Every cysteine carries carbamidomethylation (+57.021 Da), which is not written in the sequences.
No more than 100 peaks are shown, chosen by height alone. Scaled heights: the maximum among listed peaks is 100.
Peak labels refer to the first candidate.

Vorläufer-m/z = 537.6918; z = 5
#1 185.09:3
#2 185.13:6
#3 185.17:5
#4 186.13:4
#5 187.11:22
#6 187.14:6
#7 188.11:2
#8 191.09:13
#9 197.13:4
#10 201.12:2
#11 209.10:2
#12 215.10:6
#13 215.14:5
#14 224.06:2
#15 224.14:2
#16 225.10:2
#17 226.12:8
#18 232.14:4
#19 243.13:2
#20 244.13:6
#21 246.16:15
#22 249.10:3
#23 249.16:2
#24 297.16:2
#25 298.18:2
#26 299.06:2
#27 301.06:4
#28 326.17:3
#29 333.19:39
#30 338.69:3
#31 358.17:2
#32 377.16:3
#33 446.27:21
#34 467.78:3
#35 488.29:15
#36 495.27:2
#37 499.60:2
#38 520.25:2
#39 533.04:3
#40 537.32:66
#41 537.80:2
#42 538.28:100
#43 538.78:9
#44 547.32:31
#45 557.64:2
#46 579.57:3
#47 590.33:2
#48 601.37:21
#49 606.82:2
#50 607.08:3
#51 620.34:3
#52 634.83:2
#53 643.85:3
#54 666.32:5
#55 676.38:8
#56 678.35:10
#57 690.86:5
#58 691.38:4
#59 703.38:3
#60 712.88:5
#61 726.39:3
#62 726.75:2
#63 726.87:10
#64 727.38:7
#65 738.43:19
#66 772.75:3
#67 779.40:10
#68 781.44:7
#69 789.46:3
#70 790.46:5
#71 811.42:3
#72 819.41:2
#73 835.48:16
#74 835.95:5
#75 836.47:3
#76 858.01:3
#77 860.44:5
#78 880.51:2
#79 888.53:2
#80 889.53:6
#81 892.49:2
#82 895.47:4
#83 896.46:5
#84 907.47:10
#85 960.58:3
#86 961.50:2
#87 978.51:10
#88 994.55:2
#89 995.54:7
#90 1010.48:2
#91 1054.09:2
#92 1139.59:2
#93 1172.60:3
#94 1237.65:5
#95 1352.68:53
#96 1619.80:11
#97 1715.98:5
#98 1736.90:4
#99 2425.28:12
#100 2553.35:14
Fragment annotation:
ion	m/z
y2 +AR	246.16
y4 +LE	488.29
y5 +L	601.37
y6 +H	738.43
y7 +P	835.48
y8²⁺ +V	467.78
y14²⁺	858.01
y18³⁺	726.39
b2 +IE	243.13
y3-NH3	358.17
y20-NH3	2425.28
y21-H2O	2553.35
a2	215.14
int(PLD)	326.17
int(PHLLE)	590.33
First choice: IEQHADYLWIRPLDVPHLLEAR (fairly high)
Mods: none | Chemical formula: C124H190N34O33 | Calculated mass: 2683.4235 Da | Error: -0.3 ppm | Share of listed intensity explained: 17% | Bonds covered: 9 of 21 | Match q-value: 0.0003 | Protein: Enhanced intracellular survival protein (eis2, A0ABY3Z106) | Measured neutral mass: 2683.423 Da | Residues the ladder does not order: I1-E2, Q3-H4, A5-L8, W9-D14, L19-E20, A21-R22

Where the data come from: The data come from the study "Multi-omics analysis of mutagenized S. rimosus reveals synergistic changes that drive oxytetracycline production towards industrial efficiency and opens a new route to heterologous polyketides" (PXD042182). The sample is from Streptomyces rimosus subsp. rimosus. The sample: material: cells. Peptides were produced with trypsin as the protease. Mass spectrometer used: Q Exactive HF. Peaks come from MaxQuant's processed lists, in which most multiply charged fragments are given as 1+.